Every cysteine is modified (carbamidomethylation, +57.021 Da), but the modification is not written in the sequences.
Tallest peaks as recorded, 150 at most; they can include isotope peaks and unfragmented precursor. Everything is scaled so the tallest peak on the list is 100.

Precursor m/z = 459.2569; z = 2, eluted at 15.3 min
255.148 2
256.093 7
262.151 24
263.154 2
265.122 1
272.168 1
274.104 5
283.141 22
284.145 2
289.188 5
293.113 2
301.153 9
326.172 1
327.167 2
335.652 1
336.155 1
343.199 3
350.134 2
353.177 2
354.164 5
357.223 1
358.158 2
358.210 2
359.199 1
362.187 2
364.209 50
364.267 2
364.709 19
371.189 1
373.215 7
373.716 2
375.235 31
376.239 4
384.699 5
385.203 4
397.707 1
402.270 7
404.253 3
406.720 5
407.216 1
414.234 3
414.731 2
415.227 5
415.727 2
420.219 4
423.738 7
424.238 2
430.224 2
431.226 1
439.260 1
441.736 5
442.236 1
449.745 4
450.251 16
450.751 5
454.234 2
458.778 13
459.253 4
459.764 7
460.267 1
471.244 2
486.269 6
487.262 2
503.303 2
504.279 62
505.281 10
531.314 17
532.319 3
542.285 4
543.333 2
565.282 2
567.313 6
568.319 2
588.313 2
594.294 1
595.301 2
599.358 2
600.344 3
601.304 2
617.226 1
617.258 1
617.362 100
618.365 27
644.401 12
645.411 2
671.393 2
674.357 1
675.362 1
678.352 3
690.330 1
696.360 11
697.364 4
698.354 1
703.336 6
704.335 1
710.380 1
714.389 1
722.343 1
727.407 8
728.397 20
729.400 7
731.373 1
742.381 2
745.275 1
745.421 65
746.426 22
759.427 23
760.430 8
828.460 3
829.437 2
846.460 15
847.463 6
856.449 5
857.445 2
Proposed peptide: ATQLELSR
Confidence in the match: almost certain
Other candidates: none
Elemental formula: C38H68N12O14
Theoretical neutral mass: 916.4978 Da
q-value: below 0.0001
Species: Myxococcus xanthus
Residues whose order the peaks leave open: S7-R8
Annotation: 262.151 y2, 263.154 y2+i, 283.141 b3-18, 284.145 b3-18+i, 301.153 b3, 343.199 internal TQL, 357.223 y3-18, 358.210 y3-17, 364.209 y6-18^2, 364.709 y6-18^2+i, 373.215 y6^2, 373.716 y6^2+i, 375.235 y3, 376.239 y3+i, 414.234 b4, 415.227 y7-17^2, 415.727 y7-17^2+i, 423.738 y7^2, 424.238 y7^2+i, 450.251 parent-18^2, 450.751 parent-18^2+i, 459.253 parent^2, 486.269 y4-18, 504.279 y4, 505.281 y4+i, 617.362 y5, 618.365 y5+i, 727.407 y6-18, 728.397 y6-17, 729.400 y6-17+i, 745.421 y6, 746.426 y6+i, 828.460 y7-18, 829.437 y7-17

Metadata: The sample was prepared from Myxococcus xanthus DK 1622. Experimental condition: strain: DK1622 background; material: cells. The protease here was trypsin. Peptides were fragmented with HCD and the spectra were recorded on Orbitrap Exploris 480.